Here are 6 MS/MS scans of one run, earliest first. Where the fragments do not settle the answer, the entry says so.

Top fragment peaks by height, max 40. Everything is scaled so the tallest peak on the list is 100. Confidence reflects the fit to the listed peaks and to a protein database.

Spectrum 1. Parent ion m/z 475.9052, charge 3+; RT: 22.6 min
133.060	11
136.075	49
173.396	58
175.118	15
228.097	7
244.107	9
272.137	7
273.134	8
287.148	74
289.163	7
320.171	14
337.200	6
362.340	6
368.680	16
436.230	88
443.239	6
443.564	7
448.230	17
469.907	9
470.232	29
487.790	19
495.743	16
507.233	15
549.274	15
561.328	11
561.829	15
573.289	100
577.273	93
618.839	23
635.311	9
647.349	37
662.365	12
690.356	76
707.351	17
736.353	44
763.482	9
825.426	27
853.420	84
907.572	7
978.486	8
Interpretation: RYQQ(deam)LYHFNR (prob. 0.98)
Theoretical neutral mass: 1424.6949 Da
Share of listed intensity explained: 74%
Protein's organism: Ferrimicrobium acidiphilum
Order taken from the database: R1-Y2
Peak identities:
133.060	11	n/a
136.075	49	Y immonium
173.396	58	n/a
175.118	15	y(1)
228.097	7	n/a
244.107	9	n/a
272.137	7	y(2)-17
273.134	8	n/a
287.148	74	y(4)(2+)
289.163	7	y(2)
320.171	14	b(2)
337.200	6	n/a
362.340	6	n/a
368.680	16	y(5)(2+)
436.230	88	y(3)
443.239	6	n/a
443.564	7	n/a
448.230	17	b(3)
469.907	9	precursor-18(3+)
470.232	29	precursor-17(3+)
487.790	19	n/a
495.743	16	b(7)(2+)
507.233	15	n/a
549.274	15	a(4)
561.328	11	n/a
561.829	15	n/a
573.289	100	y(4)
577.273	93	b(4)
618.839	23	n/a
635.311	9	n/a
647.349	37	n/a
662.365	12	a(5)
690.356	76	b(5)
707.351	17	n/a
736.353	44	y(5)
763.482	9	n/a
825.426	27	a(6)
853.420	84	b(6)
907.572	7	n/a
978.486	8	y(7)

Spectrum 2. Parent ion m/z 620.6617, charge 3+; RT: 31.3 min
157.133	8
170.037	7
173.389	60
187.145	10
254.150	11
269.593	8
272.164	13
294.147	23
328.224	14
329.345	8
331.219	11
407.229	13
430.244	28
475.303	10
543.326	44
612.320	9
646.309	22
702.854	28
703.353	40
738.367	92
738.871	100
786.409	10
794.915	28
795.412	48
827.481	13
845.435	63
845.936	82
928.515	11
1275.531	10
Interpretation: ALSETTVTETGGGILGTPR (prob. 0.90); else GITIAISHVEYETDRR (prob. 0.05)
The fragments do not clearly separate these candidates.
Theoretical neutral mass: 1858.9636 Da
Share of listed intensity explained: 26%
Protein's organism: Ferrimicrobium acidiphilum
Order taken from the database: A1-S3, E4-E9, G11-I14, G16-R19
Peak identities, assuming the first:
157.133	8	a(2)
170.037	7	n/a
173.389	60	n/a
187.145	10	n/a
254.150	11	b(3)-18
269.593	8	n/a
272.164	13	b(3)
294.147	23	n/a
328.224	14	n/a
329.345	8	n/a
331.219	11	n/a
407.229	13	n/a
430.244	28	y(4)
475.303	10	n/a
543.326	44	y(5)
612.320	9	n/a
646.309	22	n/a
702.854	28	n/a
703.353	40	n/a
738.367	92	n/a
738.871	100	n/a
786.409	10	y(16)-17(2+)
794.915	28	y(16)(2+)
795.412	48	y(16)(2+) isotope
827.481	13	y(9)
845.435	63	n/a
845.936	82	n/a
928.515	11	y(10)
1275.531	10	n/a

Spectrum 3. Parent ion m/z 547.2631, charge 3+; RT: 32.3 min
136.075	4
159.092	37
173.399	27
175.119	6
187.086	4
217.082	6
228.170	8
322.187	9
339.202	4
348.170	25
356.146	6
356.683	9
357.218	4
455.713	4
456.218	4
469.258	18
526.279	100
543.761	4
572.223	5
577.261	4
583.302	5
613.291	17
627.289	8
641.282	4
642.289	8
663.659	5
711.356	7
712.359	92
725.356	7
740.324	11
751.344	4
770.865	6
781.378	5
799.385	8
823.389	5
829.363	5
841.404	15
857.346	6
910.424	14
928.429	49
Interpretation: VKEPQ(deam)ESEWGFFR (prob. 0.95)
Theoretical neutral mass: 1638.7678 Da
Share of listed intensity explained: 80%
Protein's organism: Ferrimicrobium acidiphilum
Order taken from the database: P4-Q5
Peak identities:
136.075	4	n/a
159.092	37	W immonium
173.399	27	n/a
175.119	6	y(1)
187.086	4	n/a
217.082	6	internal ES
228.170	8	b(2)
322.187	9	y(2)
339.202	4	b(3)-18
348.170	25	b(6)-17(2+)
356.146	6	internal EPQ(deam)
356.683	9	b(6)(2+)
357.218	4	b(3)
455.713	4	b(8)-18(2+)
456.218	4	b(8)-18(2+) isotope
469.258	18	y(3)
526.279	100	y(4)
543.761	4	n/a
572.223	5	internal PQ(deam)ESE
577.261	4	b(10)-18(2+)
583.302	5	b(5)
613.291	17	n/a
627.289	8	n/a
641.282	4	n/a
642.289	8	y(10)(2+)
663.659	5	n/a
711.356	7	n/a
712.359	92	b(6)
725.356	7	n/a
740.324	11	n/a
751.344	4	n/a
770.865	6	y(12)(2+)
781.378	5	b(7)-18
799.385	8	b(7)
823.389	5	y(6)-18
829.363	5	n/a
841.404	15	y(6)
857.346	6	n/a
910.424	14	b(8)-18
928.429	49	b(8)

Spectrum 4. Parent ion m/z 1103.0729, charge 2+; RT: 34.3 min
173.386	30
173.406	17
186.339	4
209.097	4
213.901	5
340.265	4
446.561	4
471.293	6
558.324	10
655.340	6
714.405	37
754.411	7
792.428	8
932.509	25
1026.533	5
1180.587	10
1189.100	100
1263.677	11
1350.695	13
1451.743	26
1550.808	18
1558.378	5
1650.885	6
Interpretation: GDLAAQVVTSN(deam)GTVVAYSPNLK (prob. 0.80)
Peak identities:
173.386	30	n/a
173.406	17	n/a
186.339	4	n/a
209.097	4	n/a
213.901	5	n/a
340.265	4	n/a
446.561	4	n/a
471.293	6	y(4)
558.324	10	y(5)
655.340	6	b(7)
714.405	37	n/a
754.411	7	b(8)
792.428	8	y(7)
932.509	25	n/a
1026.533	5	n/a
1180.587	10	n/a
1189.100	100	n/a
1263.677	11	n/a
1350.695	13	y(13)
1451.743	26	y(14)
1550.808	18	y(15)
1558.378	5	n/a
1650.885	6	n/a

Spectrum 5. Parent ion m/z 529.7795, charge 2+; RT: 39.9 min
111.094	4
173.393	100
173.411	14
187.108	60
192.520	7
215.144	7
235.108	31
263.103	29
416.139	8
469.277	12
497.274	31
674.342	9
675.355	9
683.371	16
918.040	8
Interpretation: DFLPTGGLAPA (prob. 0.85)
Theoretical neutral mass: 1057.5444 Da
Share of listed intensity explained: 48%
Protein's organism: Ferrimicrobium acidiphilum
Order taken from the database: D1-F2, P4-A9, P10-A11
Peak identities:
111.094	4	n/a
173.393	100	n/a
173.411	14	n/a
187.108	60	y(2)
192.520	7	n/a
215.144	7	n/a
235.108	31	a(2)
263.103	29	b(2)
416.139	8	n/a
469.277	12	n/a
497.274	31	internal PTGGLA
674.342	9	n/a
675.355	9	n/a
683.371	16	y(8)
918.040	8	n/a

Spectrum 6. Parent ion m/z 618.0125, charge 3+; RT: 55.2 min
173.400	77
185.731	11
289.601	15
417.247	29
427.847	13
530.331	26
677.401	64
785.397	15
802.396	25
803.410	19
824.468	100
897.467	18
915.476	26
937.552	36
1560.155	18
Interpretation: STGTAEAIALLFFLAAAGK (prob. 0.90)
Theoretical neutral mass: 1851.0142 Da
Share of listed intensity explained: 66%
Protein's organism: Ferrimicrobium acidiphilum
Order taken from the database: S1-A9, A15-K19
Peak identities:
173.400	77	n/a
185.731	11	n/a
289.601	15	n/a
417.247	29	y(5)
427.847	13	n/a
530.331	26	y(6)
677.401	64	y(7)
785.397	15	n/a
802.396	25	b(9)
803.410	19	n/a
824.468	100	y(8)
897.467	18	b(10)-18
915.476	26	b(10)
937.552	36	y(9)
1560.155	18	n/a

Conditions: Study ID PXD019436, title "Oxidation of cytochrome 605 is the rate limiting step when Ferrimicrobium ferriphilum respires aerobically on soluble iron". Sampled organism(s): Ferrimicrobium acidiphilum DSM 19497. Sample conditions: run type: fraction series; strain: DSM 19497; material: cells; fraction: basic reverse phase fraction 09. The enzyme used for digestion was trypsin. Instrument: Orbitrap Fusion (fragmentation by HCD).